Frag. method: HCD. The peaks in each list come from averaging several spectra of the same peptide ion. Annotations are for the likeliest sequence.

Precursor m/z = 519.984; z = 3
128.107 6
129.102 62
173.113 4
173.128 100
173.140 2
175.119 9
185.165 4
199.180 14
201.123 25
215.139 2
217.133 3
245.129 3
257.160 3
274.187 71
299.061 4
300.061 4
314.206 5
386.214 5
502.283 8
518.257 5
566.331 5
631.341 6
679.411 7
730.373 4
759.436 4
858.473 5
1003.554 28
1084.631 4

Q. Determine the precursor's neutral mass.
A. It is 1556.930 Da, since (m/z − 1.00728) × 3 gives that value.

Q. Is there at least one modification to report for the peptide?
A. None to report.

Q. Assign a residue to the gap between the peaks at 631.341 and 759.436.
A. The residue mass of lysine (K) is 128.095, which matches the gap of 128.095.

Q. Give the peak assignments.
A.
| m/z | ion |
|---|---|
| 175.119 | y1 +R |
| 274.187 | y2 +V |
| 518.257 | y4 +ED |
| 631.341 | y5 +L |
| 759.436 | y6 +K |
| 1003.554 | y8 +PF |
| 502.283 | y8²⁺ |
| 566.331 | y9²⁺ +K |
| 679.411 | y11²⁺ +II |
| 201.123 | b2 +TV |
| 314.206 | b3 +I |
| 257.160 | y2-NH3 |
| 173.128 | a2 |
| 217.133 | internal-PF-CO |
| 245.129 | internal-PF |
| 730.373 | internal-PFKLED |

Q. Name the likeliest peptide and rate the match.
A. {"TVIIKPFKLEDVR": "99%"}

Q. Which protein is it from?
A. Nitrogen regulatory protein GlnK (glnK, P0AC55), residues 5 to 17.

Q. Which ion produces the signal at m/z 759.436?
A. The peak at m/z 759.436 belongs to y6, i.e. the last 6 residues (KLEDVR), charge 1+.

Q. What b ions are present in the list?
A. b2 and b3.